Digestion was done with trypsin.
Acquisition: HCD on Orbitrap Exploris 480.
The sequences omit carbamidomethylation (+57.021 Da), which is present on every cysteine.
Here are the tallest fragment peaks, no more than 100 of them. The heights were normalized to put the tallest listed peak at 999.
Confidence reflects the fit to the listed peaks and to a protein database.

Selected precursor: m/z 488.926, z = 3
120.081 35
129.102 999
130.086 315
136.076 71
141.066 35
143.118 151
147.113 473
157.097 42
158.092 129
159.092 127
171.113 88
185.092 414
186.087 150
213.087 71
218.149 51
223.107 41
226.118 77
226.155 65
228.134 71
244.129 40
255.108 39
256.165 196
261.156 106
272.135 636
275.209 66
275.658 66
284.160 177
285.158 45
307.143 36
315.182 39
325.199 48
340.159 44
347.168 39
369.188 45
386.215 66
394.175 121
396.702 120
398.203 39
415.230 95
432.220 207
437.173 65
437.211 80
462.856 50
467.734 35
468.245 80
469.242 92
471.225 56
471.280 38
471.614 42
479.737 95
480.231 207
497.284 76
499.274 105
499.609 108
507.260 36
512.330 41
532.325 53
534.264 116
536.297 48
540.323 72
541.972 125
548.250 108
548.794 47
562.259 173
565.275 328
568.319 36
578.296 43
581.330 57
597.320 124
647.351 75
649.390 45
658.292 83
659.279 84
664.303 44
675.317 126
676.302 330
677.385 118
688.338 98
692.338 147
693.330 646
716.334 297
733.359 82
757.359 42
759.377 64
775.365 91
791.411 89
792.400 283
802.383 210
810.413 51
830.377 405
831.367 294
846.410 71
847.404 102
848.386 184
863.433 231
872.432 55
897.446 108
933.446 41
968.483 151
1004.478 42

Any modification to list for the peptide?
The answer is no.

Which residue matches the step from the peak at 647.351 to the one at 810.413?
The gap is 163.062, which matches tyrosine (Y), residue mass 163.063.

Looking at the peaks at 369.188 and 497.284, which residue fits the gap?
The match is lysine (K): gap 128.096, residue mass 128.095.

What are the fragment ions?
y1 +K	147.113
y2 +K	275.209
y4 +AW	532.325
y5 +D	647.351
y6 +Y	810.413
y7 +S	897.446
y8 +A	968.483
y9^2 +K	548.794
y10^2 +P	597.320
b2 +RD	272.135
b3 +P	369.188
b4 +K	497.284
b5 +A	568.319
b8 +SYD	933.446
b9 +A	1004.478
y1-18	129.102
y1-17	130.086
y6-18	792.400
y6-18^2	396.702
b2-17	255.108
b5-18^2	275.658
a5	540.323
imm(Y)	136.076
imm(W)	159.092

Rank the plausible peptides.
1) RDPKASYDAWKK - almost certain

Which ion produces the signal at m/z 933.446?
The peak at m/z 933.446 is b8: the first 8 residues (RDPKASYD), charge 1+.

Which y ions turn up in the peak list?
y1, y2, y4, y5, y6, y7, y8, y9 and y10.